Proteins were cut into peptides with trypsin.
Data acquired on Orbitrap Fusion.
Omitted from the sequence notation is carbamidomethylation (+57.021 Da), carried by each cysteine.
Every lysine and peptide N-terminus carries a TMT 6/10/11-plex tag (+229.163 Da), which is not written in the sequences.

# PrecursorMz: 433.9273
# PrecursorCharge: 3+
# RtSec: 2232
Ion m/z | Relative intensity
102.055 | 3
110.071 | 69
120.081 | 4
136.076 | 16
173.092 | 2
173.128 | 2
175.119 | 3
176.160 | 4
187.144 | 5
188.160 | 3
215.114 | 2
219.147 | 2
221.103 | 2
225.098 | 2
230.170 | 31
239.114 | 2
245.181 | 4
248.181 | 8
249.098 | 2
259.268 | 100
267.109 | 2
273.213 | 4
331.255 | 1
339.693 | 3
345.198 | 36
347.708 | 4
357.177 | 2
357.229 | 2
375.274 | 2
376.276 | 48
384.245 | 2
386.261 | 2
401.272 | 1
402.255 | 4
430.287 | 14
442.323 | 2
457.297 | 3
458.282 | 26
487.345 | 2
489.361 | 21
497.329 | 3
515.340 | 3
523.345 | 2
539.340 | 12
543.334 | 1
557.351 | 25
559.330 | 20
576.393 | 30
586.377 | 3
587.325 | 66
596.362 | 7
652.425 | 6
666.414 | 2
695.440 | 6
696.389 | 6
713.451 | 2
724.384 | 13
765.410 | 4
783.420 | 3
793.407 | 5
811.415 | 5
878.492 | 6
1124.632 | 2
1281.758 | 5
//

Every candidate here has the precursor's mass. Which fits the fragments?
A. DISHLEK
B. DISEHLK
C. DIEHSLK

(C)
For the b and y ions, the match counts are 3 for A, 6 for B and 11 for C.

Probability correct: 99%
Matched peaks: E immonium = 102.055, H immonium = 110.071, internal HS = 225.098, tag ion = 230.170, internal EH-CO = 239.114, y2²⁺ = 245.181, internal EH-H2O = 249.098, internal EH = 267.109, b1 = 345.198, y4²⁺ = 357.229, y1 = 376.276, a2 = 430.287, b2 = 458.282, y2 = 489.361, a3 = 559.330, y3 = 576.393, b3 = 587.325, y4-H2O = 695.440, a4 = 696.389, y4 = 713.451, b4 = 724.384, a5 = 783.420, b5-H2O = 793.407, b5 = 811.415